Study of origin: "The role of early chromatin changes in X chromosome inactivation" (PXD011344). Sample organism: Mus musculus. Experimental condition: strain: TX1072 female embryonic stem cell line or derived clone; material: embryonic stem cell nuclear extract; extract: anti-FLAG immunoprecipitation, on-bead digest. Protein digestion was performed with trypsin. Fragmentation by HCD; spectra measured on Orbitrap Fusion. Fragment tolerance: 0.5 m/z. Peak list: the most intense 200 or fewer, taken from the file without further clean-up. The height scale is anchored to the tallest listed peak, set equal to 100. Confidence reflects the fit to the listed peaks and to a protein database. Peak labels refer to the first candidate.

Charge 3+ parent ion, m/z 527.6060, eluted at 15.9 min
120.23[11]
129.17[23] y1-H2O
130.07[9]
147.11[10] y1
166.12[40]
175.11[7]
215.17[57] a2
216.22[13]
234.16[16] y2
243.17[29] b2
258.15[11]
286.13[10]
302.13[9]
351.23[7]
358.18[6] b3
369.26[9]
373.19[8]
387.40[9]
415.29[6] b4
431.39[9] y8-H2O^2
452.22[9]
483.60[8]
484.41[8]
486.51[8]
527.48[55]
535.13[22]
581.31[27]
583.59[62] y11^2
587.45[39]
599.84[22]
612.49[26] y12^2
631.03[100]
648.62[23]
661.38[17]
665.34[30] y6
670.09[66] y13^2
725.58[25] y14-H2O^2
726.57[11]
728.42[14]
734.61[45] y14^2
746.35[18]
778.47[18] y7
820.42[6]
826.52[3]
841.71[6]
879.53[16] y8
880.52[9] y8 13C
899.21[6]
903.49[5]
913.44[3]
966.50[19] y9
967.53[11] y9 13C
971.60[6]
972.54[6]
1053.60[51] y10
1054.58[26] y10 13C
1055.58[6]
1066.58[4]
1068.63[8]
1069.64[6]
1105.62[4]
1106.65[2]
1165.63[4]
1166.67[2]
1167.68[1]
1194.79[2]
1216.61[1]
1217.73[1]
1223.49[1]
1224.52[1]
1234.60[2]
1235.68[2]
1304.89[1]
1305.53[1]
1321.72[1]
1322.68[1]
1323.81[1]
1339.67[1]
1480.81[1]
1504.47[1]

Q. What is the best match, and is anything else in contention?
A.
- IEDGISSTLSSKESK	0.99

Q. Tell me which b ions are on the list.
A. b2, b3 and b4.

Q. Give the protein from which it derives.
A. Leucine zipper protein 1 (Luzp1, Q8R4U7), residues 243 to 257.